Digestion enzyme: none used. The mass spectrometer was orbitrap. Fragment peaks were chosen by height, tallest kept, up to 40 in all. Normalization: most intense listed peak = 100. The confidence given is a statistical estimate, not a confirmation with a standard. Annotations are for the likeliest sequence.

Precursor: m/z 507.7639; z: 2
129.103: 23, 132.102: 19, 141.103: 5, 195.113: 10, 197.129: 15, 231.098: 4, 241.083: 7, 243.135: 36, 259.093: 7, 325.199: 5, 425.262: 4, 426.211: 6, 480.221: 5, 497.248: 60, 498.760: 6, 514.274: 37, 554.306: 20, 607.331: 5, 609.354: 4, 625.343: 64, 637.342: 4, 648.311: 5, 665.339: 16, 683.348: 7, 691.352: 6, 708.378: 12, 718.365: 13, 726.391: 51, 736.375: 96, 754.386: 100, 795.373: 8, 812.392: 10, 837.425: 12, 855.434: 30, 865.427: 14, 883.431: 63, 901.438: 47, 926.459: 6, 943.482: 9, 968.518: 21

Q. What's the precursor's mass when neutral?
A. Mass (neutral) 1013.513 Da, computed as (m/z − 1.00728) × 2.

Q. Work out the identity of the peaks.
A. {"y1+ +L": 132.102, "y8+": 943.482, "b3+ +APR": 325.199, "b5+ +GD": 497.248, "b6+ +K": 625.343, "b7+ +E": 754.386, "b8+ +E": 883.431, "y2-H2O+": 243.135, "y8-NH3+": 926.459, "b5-NH3+": 480.221, "b6-H2O+": 607.331, "b7-H2O+": 736.375, "a2+": 141.103, "a7+": 726.391, "a8+": 855.434, "precursor-H2O++": 498.760, "int(EE-CO)": 231.098, "int(EE-H2O)": 241.083, "int(EE)": 259.093, "int(PRGD)": 426.211, "int(PRGDK)": 554.306, "int(PRGDKE)": 683.348}

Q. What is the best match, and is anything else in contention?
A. APRGDKEEL (confidence 99%)